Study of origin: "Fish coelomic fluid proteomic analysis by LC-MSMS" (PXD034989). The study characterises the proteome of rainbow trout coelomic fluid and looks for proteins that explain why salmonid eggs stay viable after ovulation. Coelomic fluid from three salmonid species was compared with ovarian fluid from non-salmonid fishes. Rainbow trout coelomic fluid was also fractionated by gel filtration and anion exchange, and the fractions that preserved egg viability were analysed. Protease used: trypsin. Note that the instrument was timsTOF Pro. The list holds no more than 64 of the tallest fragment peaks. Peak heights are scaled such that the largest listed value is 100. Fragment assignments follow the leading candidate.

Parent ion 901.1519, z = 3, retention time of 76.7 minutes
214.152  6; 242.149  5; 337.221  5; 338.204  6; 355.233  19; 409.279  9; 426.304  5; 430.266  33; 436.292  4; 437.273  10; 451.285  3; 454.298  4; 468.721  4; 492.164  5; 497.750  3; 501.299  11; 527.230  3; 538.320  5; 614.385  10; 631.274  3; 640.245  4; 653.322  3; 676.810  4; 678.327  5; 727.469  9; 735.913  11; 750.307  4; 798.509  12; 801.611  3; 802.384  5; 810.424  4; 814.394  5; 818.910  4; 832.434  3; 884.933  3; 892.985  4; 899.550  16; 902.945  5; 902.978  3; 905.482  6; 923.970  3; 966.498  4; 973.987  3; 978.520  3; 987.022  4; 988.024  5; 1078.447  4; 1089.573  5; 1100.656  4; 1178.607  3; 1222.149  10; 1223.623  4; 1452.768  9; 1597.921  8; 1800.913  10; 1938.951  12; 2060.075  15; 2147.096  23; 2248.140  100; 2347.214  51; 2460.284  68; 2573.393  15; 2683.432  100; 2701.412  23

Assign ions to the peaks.
214.152 = a2; 242.149 = b2; 337.221 = b3-H2O; 338.204 = b3-NH3; 355.233 = b3; 426.304 = a4; 430.266 = y4; 436.292 = b4-H2O; 437.273 = b4-NH3; 454.298 = b4; 501.299 = y5; 538.320 = b5-NH3; 614.385 = y6; 727.469 = y7; 798.509 = y8; 899.550 = y9; 978.520 = y19-NH3++; 987.022 = y19++; 1222.149 = y24-NH3++; 1452.768 = y15-NH3; 1597.921 = y16; 2060.075 = y20; 2147.096 = y21; 2248.140 = y22; 2347.214 = y23; 2460.284 = y24; 2573.393 = y25

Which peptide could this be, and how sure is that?
QLLVTSSC(+57.02)SQKPSDASLTALLAPVSK
Confidence: 99%

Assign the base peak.
Identity of m/z 2248.140: y22 - the last 22 residues (TSSCSQKPSDASLTALLAPVSK), charge 1+.

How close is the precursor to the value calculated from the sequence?
Using the theoretical m/z of 901.1529, one obtains an error of -1.1 ppm.